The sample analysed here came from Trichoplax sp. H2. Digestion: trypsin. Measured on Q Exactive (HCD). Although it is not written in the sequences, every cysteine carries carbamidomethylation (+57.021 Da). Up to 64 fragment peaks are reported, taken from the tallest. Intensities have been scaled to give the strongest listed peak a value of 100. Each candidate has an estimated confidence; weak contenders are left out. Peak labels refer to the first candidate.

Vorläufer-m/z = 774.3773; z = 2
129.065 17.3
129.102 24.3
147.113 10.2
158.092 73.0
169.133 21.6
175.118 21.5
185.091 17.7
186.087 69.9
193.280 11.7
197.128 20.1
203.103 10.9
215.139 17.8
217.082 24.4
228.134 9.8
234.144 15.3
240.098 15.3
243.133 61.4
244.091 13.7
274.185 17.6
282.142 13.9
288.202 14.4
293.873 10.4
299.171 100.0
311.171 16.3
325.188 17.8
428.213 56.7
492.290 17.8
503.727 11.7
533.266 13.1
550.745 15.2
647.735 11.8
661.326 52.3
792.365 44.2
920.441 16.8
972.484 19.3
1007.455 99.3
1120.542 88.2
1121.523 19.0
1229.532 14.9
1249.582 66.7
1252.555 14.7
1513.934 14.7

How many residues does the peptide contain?
A total of 13 residues.

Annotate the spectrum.
158.09: a2
175.12: y1
186.09: b2
215.14: int(LE-CO)
243.13: int(LE)
282.14: b3-NH3
299.17: b3
428.21: b4
533.27: y4
661.33: y5
792.37: y6
1007.46: y8
1120.54: y9
1249.58: y10

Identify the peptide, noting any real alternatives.
NALELSQMQEQTR
Assignment confidence: 99%

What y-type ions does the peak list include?
y1, y4, y5, y6, y8, y9 and y10.